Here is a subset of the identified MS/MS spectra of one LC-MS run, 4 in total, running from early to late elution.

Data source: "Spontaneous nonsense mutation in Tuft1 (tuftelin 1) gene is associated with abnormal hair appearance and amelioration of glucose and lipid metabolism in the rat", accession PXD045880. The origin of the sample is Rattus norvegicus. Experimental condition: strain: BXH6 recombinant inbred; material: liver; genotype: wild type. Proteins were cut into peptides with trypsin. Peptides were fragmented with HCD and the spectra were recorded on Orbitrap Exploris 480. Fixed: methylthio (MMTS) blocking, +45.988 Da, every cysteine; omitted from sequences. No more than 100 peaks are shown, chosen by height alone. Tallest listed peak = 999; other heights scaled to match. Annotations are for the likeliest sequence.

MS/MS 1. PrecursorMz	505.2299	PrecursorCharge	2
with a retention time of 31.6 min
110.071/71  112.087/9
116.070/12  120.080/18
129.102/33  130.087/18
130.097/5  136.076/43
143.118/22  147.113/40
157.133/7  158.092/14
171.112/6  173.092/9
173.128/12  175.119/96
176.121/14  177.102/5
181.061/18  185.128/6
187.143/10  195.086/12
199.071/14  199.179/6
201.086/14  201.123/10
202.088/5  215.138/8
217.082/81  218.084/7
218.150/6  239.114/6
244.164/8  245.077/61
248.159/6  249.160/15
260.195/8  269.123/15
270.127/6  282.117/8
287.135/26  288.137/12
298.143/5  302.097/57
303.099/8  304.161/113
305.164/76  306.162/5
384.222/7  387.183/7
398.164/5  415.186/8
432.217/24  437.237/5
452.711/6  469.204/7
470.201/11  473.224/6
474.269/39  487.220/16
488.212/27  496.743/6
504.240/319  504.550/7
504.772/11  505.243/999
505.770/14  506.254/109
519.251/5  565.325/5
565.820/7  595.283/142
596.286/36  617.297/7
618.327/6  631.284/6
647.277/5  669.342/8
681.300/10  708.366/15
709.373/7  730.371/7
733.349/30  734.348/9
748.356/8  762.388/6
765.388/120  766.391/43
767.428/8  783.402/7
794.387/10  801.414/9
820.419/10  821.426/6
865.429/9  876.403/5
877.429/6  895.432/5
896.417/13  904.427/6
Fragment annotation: 175.119 is y1; 304.161 is y2; 432.217 is y3; 595.283 is y4; 298.143 is y4^2; 708.366 is y5; 765.388 is y6; 245.077 is b2; 302.097 is b3; 415.186 is b4; 158.092 is y1-NH3; 287.135 is y2-NH3; 748.356 is y6-NH3; 217.082 is a2; 143.118 is internal GI-CO; 171.112 is internal GI; 112.087 is immonium R-NH3; 136.076 is immonium Y; 176.121 is y1 13C; 218.084 is a2 13C; 288.137 is y2-NH3 13C; 303.099 is b3 13C; 596.286 is y4 13C; 709.373 is y5 13C; 766.391 is y6 13C
What it could be:
#1 DEGIYQER (90%)
Modified residues: none; Chemical formula: C42H64N12O17; Precursor error: -5.9 ppm; Residues the ladder does not order: D1-E2

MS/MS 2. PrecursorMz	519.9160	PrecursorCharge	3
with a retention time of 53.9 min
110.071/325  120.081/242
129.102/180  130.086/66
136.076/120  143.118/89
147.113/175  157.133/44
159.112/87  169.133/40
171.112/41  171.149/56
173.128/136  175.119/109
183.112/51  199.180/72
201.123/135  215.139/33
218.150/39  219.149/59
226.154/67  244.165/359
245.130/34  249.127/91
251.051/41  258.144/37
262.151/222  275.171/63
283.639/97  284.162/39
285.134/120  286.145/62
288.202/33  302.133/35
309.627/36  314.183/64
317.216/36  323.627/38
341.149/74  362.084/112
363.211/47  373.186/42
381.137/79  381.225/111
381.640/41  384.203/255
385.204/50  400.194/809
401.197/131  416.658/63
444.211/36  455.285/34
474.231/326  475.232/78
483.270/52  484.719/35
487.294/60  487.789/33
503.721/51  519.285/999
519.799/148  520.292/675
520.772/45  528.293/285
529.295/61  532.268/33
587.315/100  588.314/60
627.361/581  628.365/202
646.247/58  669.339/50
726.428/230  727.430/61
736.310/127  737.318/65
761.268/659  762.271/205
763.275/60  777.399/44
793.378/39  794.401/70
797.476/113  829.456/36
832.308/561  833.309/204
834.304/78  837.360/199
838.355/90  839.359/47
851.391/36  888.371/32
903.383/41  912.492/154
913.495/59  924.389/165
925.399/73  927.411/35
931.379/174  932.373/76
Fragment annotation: 147.113 is y1; 244.165 is y2; 381.225 is y3; 528.293 is y4; 627.361 is y5; 314.183 is y5^2; 726.428 is y6; 797.476 is y7; 912.492 is y8; 400.194 is b3; 249.127 is b4^2; 646.247 is b5; 323.627 is b5^2; 761.268 is b6; 381.137 is b6^2; 832.308 is b7; 416.658 is b7^2; 931.379 is b8; 129.102 is y1-H2O; 130.086 is y1-NH3; 226.154 is y2-H2O; 903.383 is a8; 143.118 is internal AV-CO; 171.112 is internal AV; 285.134 is internal FH; 362.084 is internal PCD; 384.203 is internal VFH; 483.270 is internal VVFH; 110.071 is immonium H; 120.081 is immonium F; 381.640 is b6^2 13C; 385.204 is internal VFH 13C; 401.197 is b3 13C; 529.295 is y4 13C; 628.365 is y5 13C; 727.430 is y6 13C; 762.271 is b6 13C; 763.275 is b6 13C2; 833.309 is b7 13C; 913.495 is y8 13C
What it could be:
#1 RENPCDAVVFHPK (99%)
Modified residues: only the fixed ones; Chemical formula: C67H104N20O19S2; Precursor error: +2.2 ppm; Taxon: Rattus norvegicus; Residues the ladder does not order: R1-N3

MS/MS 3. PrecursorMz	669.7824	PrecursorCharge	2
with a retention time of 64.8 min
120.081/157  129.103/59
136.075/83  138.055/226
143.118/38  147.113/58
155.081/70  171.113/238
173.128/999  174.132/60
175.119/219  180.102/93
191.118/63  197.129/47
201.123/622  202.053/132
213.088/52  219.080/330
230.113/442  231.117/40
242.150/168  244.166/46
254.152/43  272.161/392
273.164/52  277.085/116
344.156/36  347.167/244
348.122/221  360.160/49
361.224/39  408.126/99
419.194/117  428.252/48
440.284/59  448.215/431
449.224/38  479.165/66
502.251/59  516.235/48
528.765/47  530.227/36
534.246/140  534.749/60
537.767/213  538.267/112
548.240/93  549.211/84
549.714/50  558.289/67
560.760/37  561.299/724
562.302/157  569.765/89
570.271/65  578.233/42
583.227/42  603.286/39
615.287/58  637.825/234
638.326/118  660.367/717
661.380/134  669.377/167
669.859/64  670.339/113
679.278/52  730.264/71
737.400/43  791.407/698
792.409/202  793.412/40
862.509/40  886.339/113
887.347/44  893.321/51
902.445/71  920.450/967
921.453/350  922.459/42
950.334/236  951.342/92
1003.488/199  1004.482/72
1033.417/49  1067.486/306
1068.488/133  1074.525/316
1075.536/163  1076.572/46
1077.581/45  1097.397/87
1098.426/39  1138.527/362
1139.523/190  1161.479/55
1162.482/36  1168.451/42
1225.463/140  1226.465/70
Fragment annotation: 147.113 is y1; 583.227 is y5; 730.264 is y6; 893.321 is y7; 950.334 is y8; 1097.397 is y9; 549.211 is y9^2; 1168.451 is y10; 1225.463 is y11; 171.113 is b2; 242.150 is b3; 129.103 is y1-H2O; 201.123 is y2-NH3; 886.339 is y8-CH4SO; 1033.417 is y9-CH4SO; 1161.479 is y11-CH4SO; 143.118 is a2; 120.081 is immonium F; 136.075 is immonium Y; 549.714 is y9^2 13C; 887.347 is y8-CH4SO 13C; 951.342 is y8 13C; 1162.482 is y11-CH4SO 13C; 1226.465 is y11 13C
What it could be:
#1 IGAFGYM(+15.99)ECSAK (99%)
Modified residues: oxidation on M7; Chemical formula: C57H87N13O18S3; Precursor error: +3.6 ppm; Taxon: Rattus norvegicus; Residues the ladder does not order: E8-A11

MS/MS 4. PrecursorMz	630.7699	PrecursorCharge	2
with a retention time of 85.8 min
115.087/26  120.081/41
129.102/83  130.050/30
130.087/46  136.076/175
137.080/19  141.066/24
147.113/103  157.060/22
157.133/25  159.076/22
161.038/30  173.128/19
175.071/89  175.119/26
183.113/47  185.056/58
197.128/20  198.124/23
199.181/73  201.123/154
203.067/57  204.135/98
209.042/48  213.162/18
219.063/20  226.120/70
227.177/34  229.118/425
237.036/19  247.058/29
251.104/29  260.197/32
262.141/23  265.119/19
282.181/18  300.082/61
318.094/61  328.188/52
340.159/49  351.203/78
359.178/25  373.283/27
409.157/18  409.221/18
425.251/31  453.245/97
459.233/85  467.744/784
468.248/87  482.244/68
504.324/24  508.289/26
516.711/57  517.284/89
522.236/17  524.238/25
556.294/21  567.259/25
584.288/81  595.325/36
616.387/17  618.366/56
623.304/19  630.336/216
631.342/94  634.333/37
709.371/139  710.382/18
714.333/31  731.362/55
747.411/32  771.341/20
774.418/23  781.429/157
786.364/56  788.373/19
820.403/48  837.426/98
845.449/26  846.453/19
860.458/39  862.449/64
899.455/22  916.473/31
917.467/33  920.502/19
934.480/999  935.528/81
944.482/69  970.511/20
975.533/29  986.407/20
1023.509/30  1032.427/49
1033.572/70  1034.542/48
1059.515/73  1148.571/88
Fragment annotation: 147.113 is y1; 262.141 is y2; 524.238 is y4; 623.304 is y5; 786.364 is y6; 1032.427 is y8; 516.711 is y8^2; 229.118 is b2; 129.102 is y1-H2O; 130.087 is y1-NH3; 201.123 is a2; 120.081 is immonium F; 136.076 is immonium Y; 137.080 is immonium Y 13C
What it could be:
#1 EVPCYVFDDK (99%)
Modified residues: only the fixed ones; Chemical formula: C56H81N11O18S2; Precursor error: +4.0 ppm; Taxon: Rattus norvegicus; Residues the ladder does not order: E1-V2, P3-C4, F7-D8
Likely also present: DSDYYNMLLK, 2+, precursor 631.29. Ions: 203.067 is b2; 260.197 is y2; 318.094 is b3; 373.283 is y3; 504.324 is y4; 618.366 is y5; 781.429 is y6; 1059.515 is y8